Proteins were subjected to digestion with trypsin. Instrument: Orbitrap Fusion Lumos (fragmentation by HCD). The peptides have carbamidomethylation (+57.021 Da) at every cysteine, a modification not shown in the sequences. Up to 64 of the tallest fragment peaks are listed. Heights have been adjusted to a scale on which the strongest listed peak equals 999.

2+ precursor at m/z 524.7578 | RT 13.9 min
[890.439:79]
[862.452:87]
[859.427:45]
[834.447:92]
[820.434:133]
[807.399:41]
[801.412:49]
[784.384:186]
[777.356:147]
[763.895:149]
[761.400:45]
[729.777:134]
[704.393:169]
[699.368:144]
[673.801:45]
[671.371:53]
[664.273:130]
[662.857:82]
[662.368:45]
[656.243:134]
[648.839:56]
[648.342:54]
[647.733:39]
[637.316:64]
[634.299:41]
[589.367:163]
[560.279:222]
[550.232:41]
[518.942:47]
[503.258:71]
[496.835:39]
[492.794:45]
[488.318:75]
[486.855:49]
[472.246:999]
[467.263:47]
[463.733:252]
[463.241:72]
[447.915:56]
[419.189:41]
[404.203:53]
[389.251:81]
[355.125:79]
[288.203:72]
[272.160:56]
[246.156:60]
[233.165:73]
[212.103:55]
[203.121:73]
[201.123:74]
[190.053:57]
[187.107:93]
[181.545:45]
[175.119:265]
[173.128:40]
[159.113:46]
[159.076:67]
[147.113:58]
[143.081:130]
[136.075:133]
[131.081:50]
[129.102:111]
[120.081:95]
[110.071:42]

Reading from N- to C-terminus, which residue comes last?
K = lysine.

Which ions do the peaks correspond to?
y1-H2O = 129.10; a2 = 131.08; y1 = 147.11; b2 = 159.08; b3 = 272.16; y4 = 550.23; y5 = 664.27; y6 = 777.36; y7 = 890.44

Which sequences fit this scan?
SALLNECNK
Confidence: high